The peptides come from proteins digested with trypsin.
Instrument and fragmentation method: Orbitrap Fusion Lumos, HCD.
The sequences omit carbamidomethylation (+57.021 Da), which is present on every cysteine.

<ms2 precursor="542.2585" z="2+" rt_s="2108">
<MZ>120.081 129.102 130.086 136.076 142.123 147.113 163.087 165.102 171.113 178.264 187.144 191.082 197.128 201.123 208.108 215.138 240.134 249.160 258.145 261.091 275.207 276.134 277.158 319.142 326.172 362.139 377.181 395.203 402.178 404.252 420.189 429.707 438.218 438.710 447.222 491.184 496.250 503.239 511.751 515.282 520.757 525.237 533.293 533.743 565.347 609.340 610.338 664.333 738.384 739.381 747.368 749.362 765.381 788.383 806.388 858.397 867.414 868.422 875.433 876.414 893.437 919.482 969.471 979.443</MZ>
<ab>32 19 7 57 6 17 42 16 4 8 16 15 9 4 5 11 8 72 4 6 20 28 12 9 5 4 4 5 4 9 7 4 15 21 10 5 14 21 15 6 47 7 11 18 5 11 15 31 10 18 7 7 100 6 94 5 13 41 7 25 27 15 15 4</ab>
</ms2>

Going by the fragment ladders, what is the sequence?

The precursor is at m/z 542.2585, its charge is 2+, and its neutral mass is 1082.502 Da.

Here is the y series, read from the C-terminus and starting from water plus a proton (19.018):
y1 147.113: +128.095 = K
y2 275.207: +128.094 = K
y3 404.252: +129.045 = E
y4 533.293: +129.041 = E
y5 664.333: +131.040 = M
y6 765.381: +101.048 = T
y7 893.437: +128.056 = Q
From the last y ion to the intact peptide (MH+): 190.07 = F with the terminal +43.01

b-ion ladder, read starting at the N-terminus, from a single proton (1.007):
b1 191.082: +190.075 = F with the terminal +43.01
b2 319.142: +128.060 = Q
b3 420.189: +101.047 = T

We match the spectrum to [Carbamyl]-FQTMEEKK, calculated mass 1082.507 Da.

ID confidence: 0.85
Fragment annotation:
147.113 y1
275.207 y2
404.252 y3
533.293 y4
664.333 y5
765.381 y6
893.437 y7
447.222 y7^2
191.082 b1
319.142 b2
420.189 b3
129.102 y1-H2O
130.086 y1-NH3
515.282 y4-H2O
258.145 y4-H2O^2
747.368 y6-H2O
875.433 y7-H2O
876.414 y7-NH3
438.218 y7-H2O^2
438.710 y7-NH3^2
402.178 b3-H2O
163.087 a1
533.743 parent-NH3^2
362.139 int(TME)
491.184 int(TMEE)
120.081 imm F